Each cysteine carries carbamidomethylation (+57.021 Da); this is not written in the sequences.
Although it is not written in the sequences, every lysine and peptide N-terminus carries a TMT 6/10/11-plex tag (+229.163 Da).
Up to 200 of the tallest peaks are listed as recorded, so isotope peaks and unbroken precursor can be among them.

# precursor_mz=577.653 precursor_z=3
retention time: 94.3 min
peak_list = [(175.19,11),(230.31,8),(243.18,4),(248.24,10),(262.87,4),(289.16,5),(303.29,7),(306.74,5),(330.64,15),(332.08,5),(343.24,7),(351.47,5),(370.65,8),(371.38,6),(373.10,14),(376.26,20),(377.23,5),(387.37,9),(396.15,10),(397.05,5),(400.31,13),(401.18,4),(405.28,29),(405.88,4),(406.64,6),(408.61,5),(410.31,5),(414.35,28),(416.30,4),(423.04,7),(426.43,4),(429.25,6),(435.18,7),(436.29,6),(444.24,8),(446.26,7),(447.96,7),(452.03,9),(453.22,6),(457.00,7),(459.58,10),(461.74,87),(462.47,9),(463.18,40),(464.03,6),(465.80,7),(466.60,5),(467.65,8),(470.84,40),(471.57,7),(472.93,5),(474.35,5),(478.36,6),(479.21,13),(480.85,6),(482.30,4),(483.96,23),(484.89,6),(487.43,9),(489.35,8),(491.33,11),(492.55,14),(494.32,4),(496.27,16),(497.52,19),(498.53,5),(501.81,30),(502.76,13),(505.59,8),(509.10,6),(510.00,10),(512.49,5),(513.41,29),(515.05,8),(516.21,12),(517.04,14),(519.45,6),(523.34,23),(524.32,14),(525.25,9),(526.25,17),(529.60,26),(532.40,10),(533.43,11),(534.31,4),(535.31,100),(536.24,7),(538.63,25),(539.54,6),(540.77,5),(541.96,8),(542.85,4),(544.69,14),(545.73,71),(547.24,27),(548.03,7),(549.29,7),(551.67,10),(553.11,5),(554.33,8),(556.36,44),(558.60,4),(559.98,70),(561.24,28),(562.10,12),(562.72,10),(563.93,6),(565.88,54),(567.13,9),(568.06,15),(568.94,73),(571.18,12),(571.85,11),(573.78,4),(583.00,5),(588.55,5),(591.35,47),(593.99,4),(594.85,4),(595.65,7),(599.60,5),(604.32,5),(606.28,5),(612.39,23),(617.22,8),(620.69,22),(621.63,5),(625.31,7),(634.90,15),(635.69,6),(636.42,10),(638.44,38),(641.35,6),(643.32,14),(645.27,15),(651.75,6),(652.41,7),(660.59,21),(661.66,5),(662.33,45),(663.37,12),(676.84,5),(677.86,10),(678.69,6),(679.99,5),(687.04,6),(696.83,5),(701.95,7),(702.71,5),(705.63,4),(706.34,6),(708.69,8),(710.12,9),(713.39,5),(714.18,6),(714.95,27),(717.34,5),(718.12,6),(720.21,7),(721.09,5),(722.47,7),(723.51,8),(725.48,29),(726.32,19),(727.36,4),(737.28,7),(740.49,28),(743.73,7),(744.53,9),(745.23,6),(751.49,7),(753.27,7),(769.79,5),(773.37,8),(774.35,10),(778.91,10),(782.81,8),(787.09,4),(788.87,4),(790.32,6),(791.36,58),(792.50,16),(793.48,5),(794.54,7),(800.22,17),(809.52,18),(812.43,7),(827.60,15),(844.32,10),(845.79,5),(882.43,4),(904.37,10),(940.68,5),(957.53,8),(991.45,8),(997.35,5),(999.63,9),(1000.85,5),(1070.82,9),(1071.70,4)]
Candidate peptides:
1. AVLVQSLEAQCQR [confident]
PTMs: only the fixed ones
Calculated monoisotopic mass: 1729.9348 Da
Share of listed intensity explained: 32%
Backbone bonds with an ion: 11 of 12
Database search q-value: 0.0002
From protein: Uncharacterized protein (PAPYR_306, A0ABQ8UX58)
Taxon: Paratrimastix pyriformis
Order taken from the database: A1-V2
Peaks accounted for:
m/z 535.31: b8(2+)
m/z 461.74: b7-H2O(2+)
m/z 559.98: y9(2+)
m/z 791.36: y6
m/z 591.35: y4
m/z 662.33: y5
m/z 463.18: y3
m/z 470.84: b7(2+)
m/z 513.41: b3
m/z 740.49: b5
m/z 414.35: b6(2+)
m/z 714.95: b11(2+)
m/z 612.39: b4
m/z 809.52: b6-H2O
m/z 792.50: y6 M+1
m/z 496.27: y8(2+)
m/z 645.27: y5-NH3
m/z 634.90: b10(2+)
m/z 827.60: b6
m/z 400.31: b2
m/z 663.37: y5 M+1
m/z 175.19: y1
m/z 904.37: y7
m/z 778.91: b12(2+)
m/z 396.15: y6(2+)
m/z 723.51: b5-NH3
m/z 991.45: y8
m/z 464.03: y3 M+1
m/z 940.68: b7
m/z 401.18: b2 M+1

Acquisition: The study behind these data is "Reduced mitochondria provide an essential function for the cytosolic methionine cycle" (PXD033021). Sample from Paratrimastix pyriformis. Sample conditions: material: cells; tmt channels: differential centrifugation subcellular fractions (LOPIT). The protein sample was treated with trypsin for digestion. Fragmentation: CID; instrument: Orbitrap Fusion. Low-resolution MS/MS; allow 0.5 m/z on fragment masses.